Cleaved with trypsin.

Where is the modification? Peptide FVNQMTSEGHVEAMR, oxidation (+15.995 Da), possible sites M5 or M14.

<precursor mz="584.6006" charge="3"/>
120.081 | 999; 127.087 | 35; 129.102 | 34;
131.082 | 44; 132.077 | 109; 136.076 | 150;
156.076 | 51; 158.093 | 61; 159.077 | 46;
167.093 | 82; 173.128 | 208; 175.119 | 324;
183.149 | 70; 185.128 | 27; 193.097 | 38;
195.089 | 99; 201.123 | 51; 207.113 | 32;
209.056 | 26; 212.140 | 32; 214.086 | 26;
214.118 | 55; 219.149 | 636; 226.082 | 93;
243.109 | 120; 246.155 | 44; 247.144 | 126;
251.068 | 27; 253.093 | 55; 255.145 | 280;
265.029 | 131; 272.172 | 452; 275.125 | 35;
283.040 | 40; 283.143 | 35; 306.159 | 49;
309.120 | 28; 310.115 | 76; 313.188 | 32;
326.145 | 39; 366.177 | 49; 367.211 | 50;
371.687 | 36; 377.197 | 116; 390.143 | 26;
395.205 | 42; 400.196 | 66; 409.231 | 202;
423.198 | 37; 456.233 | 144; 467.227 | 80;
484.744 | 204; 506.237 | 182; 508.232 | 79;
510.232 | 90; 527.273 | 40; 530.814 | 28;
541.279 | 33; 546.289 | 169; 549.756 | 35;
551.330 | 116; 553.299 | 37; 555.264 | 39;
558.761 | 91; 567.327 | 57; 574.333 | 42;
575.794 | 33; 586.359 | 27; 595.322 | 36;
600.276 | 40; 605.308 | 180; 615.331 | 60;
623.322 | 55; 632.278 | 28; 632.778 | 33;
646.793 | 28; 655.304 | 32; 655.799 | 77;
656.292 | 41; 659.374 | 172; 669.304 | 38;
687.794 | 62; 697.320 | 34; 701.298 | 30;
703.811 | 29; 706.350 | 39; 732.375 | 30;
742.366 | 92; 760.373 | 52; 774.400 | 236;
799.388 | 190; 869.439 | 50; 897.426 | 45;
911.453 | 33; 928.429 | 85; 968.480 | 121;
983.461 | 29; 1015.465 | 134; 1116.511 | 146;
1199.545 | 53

The modified residue is M5: FVNQM(ox)TSEGHVEAMR. ion(s): y4 at 506.237, y5 at 605.308 and y7 at 799.388 | fits: M5 | does not fit: M14.

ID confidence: 99%
Peak annotations:
ion	m/z
immonium F	120.081
a2	219.149
y1	175.119
y7	799.388
y4	506.237
y5	605.308
y10	1116.511
y9	1015.465
b2	247.144
y3	377.197
y6	742.366
y10^2	558.761
y8	928.429
y9^2	508.232
y7^2	400.196
y12-NH3^2	687.794
y1-NH3	158.093
y11-CH4SO	1199.545
internal HVE	366.177
y2	306.159
y11-CH4SO^2	600.276
internal EGHV	423.198
y6^2	371.687
y10-H2O^2	549.756
y11^2 iso1	632.778
y11^2	632.278
internal NQM(ox)	390.143